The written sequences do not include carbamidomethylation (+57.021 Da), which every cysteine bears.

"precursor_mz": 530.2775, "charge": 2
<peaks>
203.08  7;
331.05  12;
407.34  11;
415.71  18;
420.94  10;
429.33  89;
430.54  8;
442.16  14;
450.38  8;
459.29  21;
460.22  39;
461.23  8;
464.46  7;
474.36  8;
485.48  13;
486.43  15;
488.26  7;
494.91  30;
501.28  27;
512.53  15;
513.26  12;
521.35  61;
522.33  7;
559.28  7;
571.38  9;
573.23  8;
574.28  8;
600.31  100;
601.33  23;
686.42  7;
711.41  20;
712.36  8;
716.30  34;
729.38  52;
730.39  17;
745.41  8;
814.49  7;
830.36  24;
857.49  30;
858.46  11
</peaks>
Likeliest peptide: AMKEPEQVK
Assignment confidence: 99%
Modified residues: none
Intensity explained: 64%
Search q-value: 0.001
Protein: Cell wall-associated protease (wprA, P54423)
Order not fixed by the main ion series: P5-E6, V8-K9
Fragment assignments:
<peaks>
203.08  7 b2;
331.05  12 b3;
407.34  11 unknown;
415.71  18 unknown;
420.94  10 unknown;
429.33  89 y7++;
430.54  8 unknown;
442.16  14 b4-H2O;
450.38  8 unknown;
459.29  21 unknown;
460.22  39 b4;
461.23  8 b4 isotope;
464.46  7 unknown;
474.36  8 unknown;
485.48  13 unknown;
486.43  15 unknown;
488.26  7 unknown;
494.91  30 y8++;
501.28  27 unknown;
512.53  15 unknown;
513.26  12 unknown;
521.35  61 precursor-H2O++;
522.33  7 unknown;
559.28  7 unknown;
571.38  9 unknown;
573.23  8 unknown;
574.28  8 unknown;
600.31  100 y5;
601.33  23 y5 isotope;
686.42  7 b6;
711.41  20 y6-H2O;
712.36  8 unknown;
716.30  34 unknown;
729.38  52 y6;
730.39  17 y6 isotope;
745.41  8 unknown;
814.49  7 b7;
830.36  24 unknown;
857.49  30 y7;
858.46  11 y7 isotope
</peaks>

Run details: Organism of origin: Bacillus subtilis subsp. subtilis str. 168. Conditions of this sample: strain: 168 trp+; material: cells (intracellular proteins); extract: Arg-C digest; method: LTQ Orbitrap Elite, CID. Fragmentation = CID. Low-resolution MS/MS; allow 0.5 m/z on fragment masses.